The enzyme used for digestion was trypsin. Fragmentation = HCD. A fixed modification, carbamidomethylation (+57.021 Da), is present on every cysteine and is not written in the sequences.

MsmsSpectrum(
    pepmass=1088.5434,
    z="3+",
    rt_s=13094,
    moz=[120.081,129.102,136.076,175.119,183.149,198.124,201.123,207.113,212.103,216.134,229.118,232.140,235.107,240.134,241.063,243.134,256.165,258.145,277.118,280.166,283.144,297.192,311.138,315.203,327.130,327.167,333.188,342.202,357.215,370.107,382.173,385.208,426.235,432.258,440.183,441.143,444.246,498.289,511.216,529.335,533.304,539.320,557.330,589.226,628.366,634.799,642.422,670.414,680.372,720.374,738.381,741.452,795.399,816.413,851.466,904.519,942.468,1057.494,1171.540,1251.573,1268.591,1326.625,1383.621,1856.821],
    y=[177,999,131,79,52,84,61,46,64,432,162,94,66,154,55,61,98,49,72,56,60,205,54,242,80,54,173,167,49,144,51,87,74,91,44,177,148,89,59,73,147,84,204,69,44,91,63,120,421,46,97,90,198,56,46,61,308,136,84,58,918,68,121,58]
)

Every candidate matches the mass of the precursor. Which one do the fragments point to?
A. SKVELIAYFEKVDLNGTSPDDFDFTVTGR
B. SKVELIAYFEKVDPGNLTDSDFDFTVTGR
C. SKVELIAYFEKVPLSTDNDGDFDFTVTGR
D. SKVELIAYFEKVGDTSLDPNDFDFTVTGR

Answer: D (SKVELIAYFEKVGDTSLDPNDFDFTVTGR). The counts of b and y ions that match are 17 for A, 17 for B, 17 for C and 21 for D.

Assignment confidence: 99%
What each peak is:
mz,ion
175.119,y1
232.140,y2
333.188,y3
432.258,y4
533.304,y5
680.372,y6
795.399,y7
942.468,y8
1057.494,y9
1171.540,y10
1268.591,y11
634.799,y11++
1383.621,y12
1856.821,y17
216.134,b2
315.203,b3
444.246,b4
557.330,b5
670.414,b6
741.452,b7
904.519,b8
1251.573,y11-NH3
198.124,b2-H2O
297.192,b3-H2O
426.235,b4-H2O
539.320,b5-H2O
529.335,a5
642.422,a6
201.123,int SL
207.113,int AY-CO
212.103,int PN
229.118,int VE
235.107,int AY
240.134,int EK-H2O
243.134,int EL
258.145,int EK
277.118,int FE
283.144,int YF-CO
311.138,int YF
327.130,int DPN
342.202,int VEL
357.215,int KVE
382.173,int AYF
440.183,int YFE
511.216,int AYFE
589.226,int PNDFD
120.081,Imm-F
136.076,Imm-Y